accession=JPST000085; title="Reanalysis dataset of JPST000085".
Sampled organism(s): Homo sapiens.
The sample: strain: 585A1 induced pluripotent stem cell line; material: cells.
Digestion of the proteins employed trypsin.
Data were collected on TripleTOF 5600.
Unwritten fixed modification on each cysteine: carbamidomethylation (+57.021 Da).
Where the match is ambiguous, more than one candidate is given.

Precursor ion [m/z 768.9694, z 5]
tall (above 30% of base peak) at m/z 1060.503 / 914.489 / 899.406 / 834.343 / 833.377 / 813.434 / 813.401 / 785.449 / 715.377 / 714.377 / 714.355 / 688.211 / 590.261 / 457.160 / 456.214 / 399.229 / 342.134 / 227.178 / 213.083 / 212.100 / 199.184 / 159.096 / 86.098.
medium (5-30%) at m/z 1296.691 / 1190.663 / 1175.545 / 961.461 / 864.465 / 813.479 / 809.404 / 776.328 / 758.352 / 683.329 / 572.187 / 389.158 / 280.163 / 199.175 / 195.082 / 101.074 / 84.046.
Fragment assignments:
  86.098 L/I immonium
  813.434 b(7)
  590.261 y(5)
  714.355 b(6)
  456.214 internal-DPDK
  1060.503 y(9)
  84.046 E-H2O immonium
  758.352 y(13)(2+)
  776.328 y(6)
Sequence: IMRPTDVPDQGLLCDLLWSDPDKDVQGWGENDR
Estimated probability: 0.60
Precursor neutral mass: 3839.811 Da